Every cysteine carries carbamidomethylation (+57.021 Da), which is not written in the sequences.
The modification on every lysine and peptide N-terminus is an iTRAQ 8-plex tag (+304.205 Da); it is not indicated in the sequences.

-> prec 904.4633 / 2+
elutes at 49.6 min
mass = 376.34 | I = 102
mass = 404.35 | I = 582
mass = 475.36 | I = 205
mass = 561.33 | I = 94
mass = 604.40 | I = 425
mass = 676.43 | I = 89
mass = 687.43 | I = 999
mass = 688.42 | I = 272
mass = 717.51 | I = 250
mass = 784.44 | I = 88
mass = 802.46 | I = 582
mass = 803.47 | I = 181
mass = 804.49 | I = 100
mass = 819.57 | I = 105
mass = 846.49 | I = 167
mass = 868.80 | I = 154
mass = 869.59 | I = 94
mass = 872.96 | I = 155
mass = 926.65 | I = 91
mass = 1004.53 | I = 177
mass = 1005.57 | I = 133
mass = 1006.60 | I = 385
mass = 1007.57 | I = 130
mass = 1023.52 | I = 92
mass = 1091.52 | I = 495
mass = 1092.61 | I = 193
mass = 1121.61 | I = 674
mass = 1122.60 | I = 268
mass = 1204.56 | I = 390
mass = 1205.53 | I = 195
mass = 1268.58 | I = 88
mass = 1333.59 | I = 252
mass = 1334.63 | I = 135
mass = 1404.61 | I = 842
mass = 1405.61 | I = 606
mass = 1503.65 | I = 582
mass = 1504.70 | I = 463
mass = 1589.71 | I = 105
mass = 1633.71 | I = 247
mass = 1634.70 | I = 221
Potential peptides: {"VAELSSDDFHLDR": "90%"}
Chemical formula: C71[13C]7H122N21[15N]O27
Precursor mass error: +3.6 ppm
Cleavages seen: 9 of 12
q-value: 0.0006
Order taken from the database: S6-D7, H10-D12
Peak labels:
- a1, 376.34
- b1, 404.35
- b2, 475.36
- b3, 604.40
- y5, 687.43
- y5 iso1, 688.42
- b4, 717.51
- y6-H2O, 784.44
- y6, 802.46
- y6 iso1, 803.47
- b5, 804.49
- y8, 1004.53
- y8 iso1, 1005.57
- b7, 1006.60
- b7 iso1, 1007.57
- y9, 1091.52
- y9 iso1, 1092.61
- b8, 1121.61
- b8 iso1, 1122.60
- y10, 1204.56
- y10 iso1, 1205.53
- b9, 1268.58
- y11, 1333.59
- y11 iso1, 1334.63
- y12, 1404.61
- y12 iso1, 1405.61
- b12, 1633.71
- b12 iso1, 1634.70

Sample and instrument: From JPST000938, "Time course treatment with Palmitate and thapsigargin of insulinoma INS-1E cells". The sample under study is from Rattus rattus. Experimental condition: material: INS-1E insulinoma cells; strain: INS-1E. Protease used: trypsin. Precursors were fragmented using CID; instrument: LTQ Orbitrap Velos. Low-resolution MS/MS; allow 0.5 m/z on fragment masses.